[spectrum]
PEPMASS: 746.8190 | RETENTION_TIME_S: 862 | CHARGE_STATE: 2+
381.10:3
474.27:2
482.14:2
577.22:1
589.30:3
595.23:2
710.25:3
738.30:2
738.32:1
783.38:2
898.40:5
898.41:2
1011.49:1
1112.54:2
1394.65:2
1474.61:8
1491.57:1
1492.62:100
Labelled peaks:
y4: 474.27
y5 +D: 589.30
b11^2+: 595.23
parent-NH3^2+: 738.30
parent: 1492.62
Proposed sequence: C[Carbamidomethyl]C[Carbamidomethyl]KGGPDEDAVER
ID confidence: fairly high
Other contenders: none found
Formula: C57H93N19O24S2 | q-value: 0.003 | Observed mass: 1491.623 Da | Residues the ladder does not order: C1-E8, A10-V11, E12-R13

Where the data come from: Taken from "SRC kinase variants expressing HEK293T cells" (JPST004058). Species of origin: Homo sapiens. Sample details: strain: HEK293T; material: cell lysate; extract: TiO2 phosphopeptide enrichment. enzyme=trypsin.